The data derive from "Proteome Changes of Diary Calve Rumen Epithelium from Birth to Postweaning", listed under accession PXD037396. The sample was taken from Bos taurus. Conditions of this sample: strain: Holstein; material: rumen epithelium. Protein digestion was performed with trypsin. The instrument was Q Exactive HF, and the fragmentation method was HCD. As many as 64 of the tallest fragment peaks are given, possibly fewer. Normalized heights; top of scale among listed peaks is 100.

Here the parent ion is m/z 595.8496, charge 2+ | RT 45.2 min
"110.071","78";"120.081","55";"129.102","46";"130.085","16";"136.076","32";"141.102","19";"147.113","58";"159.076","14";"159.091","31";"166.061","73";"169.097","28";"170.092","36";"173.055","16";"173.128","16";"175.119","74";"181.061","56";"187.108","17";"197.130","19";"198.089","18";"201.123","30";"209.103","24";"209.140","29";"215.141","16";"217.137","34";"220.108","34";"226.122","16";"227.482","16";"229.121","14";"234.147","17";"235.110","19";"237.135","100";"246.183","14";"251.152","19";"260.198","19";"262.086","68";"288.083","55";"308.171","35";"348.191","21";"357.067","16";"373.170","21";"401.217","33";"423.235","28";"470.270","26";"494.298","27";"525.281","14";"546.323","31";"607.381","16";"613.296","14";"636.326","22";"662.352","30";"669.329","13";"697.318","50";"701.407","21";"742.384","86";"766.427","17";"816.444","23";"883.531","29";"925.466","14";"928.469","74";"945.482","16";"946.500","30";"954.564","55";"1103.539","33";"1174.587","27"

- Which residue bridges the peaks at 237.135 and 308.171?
  The residue mass of alanine (A) is 71.037, which matches the gap of 71.036.

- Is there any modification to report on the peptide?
  No, none to report.

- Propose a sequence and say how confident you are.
  VHAYIISFLK
Est. probability: 0.99

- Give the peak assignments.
  - 110.071: imm(H)
- 120.081: imm(F)
- 129.102: y1-H2O
- 130.085: y1-NH3
- 136.076: imm(Y)
- 147.113: y1
- 209.140: a2
- 237.135: b2
- 260.198: y2
- 308.171: b3
- 348.191: internal AYI
- 494.298: y4
- 546.323: y9++
- 607.381: y5
- 766.427: b7-H2O
- 883.531: y7
- 954.564: y8

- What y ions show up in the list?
  y1, y2, y4, y5, y7, y8 and y9.

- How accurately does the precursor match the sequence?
  The theoretical m/z is 595.8502, which gives an error of -1.1 ppm.

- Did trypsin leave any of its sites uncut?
  Missed cleavages: none.